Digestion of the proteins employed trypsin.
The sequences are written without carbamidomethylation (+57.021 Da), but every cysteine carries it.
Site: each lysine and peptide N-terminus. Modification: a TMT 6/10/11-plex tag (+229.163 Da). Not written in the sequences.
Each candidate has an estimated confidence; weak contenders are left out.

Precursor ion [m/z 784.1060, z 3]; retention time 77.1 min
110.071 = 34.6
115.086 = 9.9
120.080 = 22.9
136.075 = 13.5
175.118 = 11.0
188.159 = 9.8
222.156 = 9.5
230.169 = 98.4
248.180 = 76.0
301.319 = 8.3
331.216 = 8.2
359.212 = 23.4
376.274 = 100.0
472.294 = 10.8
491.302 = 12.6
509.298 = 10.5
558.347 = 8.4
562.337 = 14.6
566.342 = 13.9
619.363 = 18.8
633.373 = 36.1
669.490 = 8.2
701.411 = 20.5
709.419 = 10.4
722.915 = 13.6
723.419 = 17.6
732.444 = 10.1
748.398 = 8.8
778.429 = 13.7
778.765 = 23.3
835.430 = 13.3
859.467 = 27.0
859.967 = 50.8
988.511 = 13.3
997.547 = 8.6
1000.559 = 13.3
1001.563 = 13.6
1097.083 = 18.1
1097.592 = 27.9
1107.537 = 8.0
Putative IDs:
1. EIFLRELISNASDAADK | 99%
Calculated mass: 2349.2946 Da
Error: +0.7 ppm
Backbone bonds with an ion: 13 of 16
Precursor neutral mass: 2349.296 Da
Assigned peaks:
y1: 376.274
y2: 491.302
y3: 562.337
y4: 633.373
y5: 748.398
y6: 835.430
y9: 1107.537
b1: 359.212
b2: 472.294
b3: 619.363
b4: 732.444
b6²⁺: 509.298
b10²⁺: 722.915
b13²⁺: 859.467
b6-NH3: 1000.559
a1: 331.216
prec-NH3³⁺: 778.429
imm(F): 120.080
cleaved tag: 230.169
b10²⁺+i: 723.419
prec-NH3³⁺+i: 778.765
b13²⁺+i: 859.967
b6-NH3+i: 1001.563